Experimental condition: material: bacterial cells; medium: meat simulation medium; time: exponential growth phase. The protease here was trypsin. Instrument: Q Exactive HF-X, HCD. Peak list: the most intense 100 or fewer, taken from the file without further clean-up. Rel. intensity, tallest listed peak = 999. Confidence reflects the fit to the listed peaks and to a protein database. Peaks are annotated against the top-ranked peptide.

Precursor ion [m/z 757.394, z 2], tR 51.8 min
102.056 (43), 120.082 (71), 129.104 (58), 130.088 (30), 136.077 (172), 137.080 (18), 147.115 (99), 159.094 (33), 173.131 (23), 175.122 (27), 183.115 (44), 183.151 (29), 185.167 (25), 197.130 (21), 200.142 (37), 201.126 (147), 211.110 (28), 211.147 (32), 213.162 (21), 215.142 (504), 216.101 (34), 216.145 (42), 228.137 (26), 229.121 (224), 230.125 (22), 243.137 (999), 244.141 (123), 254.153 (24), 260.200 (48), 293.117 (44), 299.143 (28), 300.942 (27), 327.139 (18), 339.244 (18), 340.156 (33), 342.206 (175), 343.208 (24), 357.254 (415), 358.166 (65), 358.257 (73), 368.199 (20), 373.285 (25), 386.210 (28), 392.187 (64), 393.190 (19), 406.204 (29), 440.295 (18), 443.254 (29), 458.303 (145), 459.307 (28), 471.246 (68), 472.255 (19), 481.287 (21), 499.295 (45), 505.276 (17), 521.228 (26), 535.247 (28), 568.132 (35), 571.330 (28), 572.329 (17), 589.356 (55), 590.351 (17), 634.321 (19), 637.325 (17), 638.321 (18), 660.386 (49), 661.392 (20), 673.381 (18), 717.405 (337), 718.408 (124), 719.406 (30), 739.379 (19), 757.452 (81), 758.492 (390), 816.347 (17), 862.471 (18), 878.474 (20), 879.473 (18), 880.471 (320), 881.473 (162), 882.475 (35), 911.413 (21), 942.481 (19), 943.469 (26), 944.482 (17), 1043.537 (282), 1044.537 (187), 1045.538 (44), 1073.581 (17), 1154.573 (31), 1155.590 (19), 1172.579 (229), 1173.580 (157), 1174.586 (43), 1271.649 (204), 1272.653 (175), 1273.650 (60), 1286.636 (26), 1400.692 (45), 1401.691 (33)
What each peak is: b2 at 243.137 | a2 at 215.142 | y3 at 357.254 | y7 at 717.405 | y8 at 880.471 | y9 at 1043.537 | y10 at 1172.579 | int. EV at 229.121 | y11 at 1271.649 | y9 13C at 1044.537 | b3 at 342.206 | y11 13C at 1272.653 | imm Y at 136.077 | y8 13C at 881.473 | y10 13C at 1173.580 | int. EV-CO at 201.126 | y4 at 458.303 | y7 13C at 718.408 | b2 13C at 244.141 | y1 at 147.115 | y3 13C at 358.257 | b4 at 471.246 | int. EVE at 358.166 | int. VEY at 392.187 | y11 13C2 at 1273.650 | y1-H2O at 129.104 | y6 at 660.386 | y2 at 260.200 | y12 at 1400.692 | y9 13C2 at 1045.538 | int. EY at 293.117 | y10 13C2 at 1174.586 | imm E at 102.056 | a2 13C at 216.145 | y8 13C2 at 882.475 | y12 13C at 1401.691 | int. EVE-H2O at 340.156 | int. PL at 211.147 | y10-H2O at 1154.573 | y7 13C2 at 719.406 | y1-NH3 at 130.088 | a4 at 443.254 | int. PL-CO at 183.151 | y5-H2O at 571.330 | int. YY-CO at 299.143 | y4 13C at 459.307 | int. EV-H2O at 211.110 | int. EVEY at 521.228 | b3 13C at 343.208 | int. EV 13C at 230.125 | y6 13C at 661.392 | int. VEY 13C at 393.190 | b5 at 634.321 | int. YY at 327.139 | y3-H2O at 339.244 | y4-H2O at 440.295 | imm Y 13C at 137.080 | y5-H2O 13C at 572.329
Hits:
1. IEVEYYGAMTPLK 99%
Modified residues: none
Calculated mass: 1512.7534 Da
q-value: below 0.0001